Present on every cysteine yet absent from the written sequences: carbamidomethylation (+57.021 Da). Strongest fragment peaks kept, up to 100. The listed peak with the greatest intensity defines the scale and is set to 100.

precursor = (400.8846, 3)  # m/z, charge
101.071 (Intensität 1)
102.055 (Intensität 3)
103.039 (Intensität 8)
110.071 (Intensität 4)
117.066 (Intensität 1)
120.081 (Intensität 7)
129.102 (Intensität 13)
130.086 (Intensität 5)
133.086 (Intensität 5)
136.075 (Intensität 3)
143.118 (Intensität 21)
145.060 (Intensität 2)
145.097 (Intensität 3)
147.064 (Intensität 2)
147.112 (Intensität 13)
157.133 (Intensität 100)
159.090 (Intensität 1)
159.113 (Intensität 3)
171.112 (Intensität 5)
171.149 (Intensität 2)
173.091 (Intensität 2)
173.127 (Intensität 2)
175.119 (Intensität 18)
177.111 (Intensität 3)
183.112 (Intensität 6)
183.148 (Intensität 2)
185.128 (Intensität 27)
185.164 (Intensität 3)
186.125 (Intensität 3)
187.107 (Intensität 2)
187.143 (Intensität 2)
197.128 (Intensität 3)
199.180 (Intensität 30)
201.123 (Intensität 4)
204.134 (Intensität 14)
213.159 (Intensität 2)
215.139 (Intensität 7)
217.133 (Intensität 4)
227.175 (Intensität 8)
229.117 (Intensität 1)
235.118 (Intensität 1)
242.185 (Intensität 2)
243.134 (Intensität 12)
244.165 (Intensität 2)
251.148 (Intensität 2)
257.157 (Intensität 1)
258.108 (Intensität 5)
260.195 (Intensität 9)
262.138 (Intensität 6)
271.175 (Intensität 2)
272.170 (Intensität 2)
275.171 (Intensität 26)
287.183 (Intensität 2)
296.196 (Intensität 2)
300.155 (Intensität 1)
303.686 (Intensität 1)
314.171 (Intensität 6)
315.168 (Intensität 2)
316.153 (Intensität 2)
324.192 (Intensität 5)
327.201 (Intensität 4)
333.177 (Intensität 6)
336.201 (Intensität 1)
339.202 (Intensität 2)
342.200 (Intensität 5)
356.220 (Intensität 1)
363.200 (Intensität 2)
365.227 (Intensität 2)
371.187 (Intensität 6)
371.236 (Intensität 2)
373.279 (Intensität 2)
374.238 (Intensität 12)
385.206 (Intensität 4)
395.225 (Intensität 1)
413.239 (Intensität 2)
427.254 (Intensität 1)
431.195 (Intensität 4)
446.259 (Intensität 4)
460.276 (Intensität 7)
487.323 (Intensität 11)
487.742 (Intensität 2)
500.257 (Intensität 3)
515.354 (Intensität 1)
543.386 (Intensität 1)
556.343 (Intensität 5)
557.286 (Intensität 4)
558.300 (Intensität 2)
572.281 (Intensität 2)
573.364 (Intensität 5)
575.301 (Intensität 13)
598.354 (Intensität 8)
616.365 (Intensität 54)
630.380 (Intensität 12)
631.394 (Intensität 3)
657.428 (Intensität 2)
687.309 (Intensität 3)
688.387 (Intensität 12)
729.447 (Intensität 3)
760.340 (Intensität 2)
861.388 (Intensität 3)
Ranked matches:
1. IIITEMHSTR (confidence 0.90)
Theoretical neutral mass: 1199.6332 Da | Precursor error: -1.1 ppm | Intensity explained: 12% | Bond coverage: 7 of 9 | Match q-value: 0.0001
Peaks accounted for:
* 102.055 = immonium E
* 110.071 = immonium H
* 175.119 = y1
* 199.180 = a2
* 227.175 = b2
* 316.153 = y5^2
* 363.200 = y3
* 431.195 = y7^2
* 487.742 = y8^2
* 500.257 = y4
* 760.340 = y6
* 861.388 = y7

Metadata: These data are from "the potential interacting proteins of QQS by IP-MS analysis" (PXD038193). The specimen is from Arabidopsis thaliana. Experimental condition: material: anthers; time: flower stage 12-15; genotype: QQS overexpression (35S:QQS-Flag); extract: anti-FLAG immunoprecipitation. enzyme=trypsin. Measured on LTQ (HCD).